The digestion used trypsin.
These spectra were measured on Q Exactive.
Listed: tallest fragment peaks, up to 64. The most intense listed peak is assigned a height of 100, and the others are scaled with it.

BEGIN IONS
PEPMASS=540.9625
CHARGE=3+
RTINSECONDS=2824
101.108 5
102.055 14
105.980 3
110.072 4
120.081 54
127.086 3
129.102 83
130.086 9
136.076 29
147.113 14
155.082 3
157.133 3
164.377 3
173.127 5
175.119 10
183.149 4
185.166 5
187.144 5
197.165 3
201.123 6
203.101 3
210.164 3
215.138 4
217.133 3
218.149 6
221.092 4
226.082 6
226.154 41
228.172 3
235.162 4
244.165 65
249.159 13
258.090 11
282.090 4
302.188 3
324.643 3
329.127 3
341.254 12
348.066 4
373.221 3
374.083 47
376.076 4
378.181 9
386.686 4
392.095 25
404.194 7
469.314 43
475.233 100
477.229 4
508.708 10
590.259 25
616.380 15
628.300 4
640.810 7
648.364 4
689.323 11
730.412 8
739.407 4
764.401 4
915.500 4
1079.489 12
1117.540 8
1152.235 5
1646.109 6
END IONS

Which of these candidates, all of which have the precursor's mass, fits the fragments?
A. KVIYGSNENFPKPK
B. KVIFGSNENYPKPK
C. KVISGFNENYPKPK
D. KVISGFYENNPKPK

Candidate A, KVIYGSNENFPKPK.

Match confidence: 99%
Fragment matches:
147.113  y1
244.165  y2
469.314  y4
235.162  y4^2+
616.380  y5
730.412  y6
640.810  y11^2+
228.172  b2
341.254  b3
648.364  b6
129.102  y1-18
130.086  y1-17
226.154  y2-18
210.164  b2-18
101.108  a1
373.221  int. FPK
102.055  E immonium
120.081  F immonium
136.076  Y immonium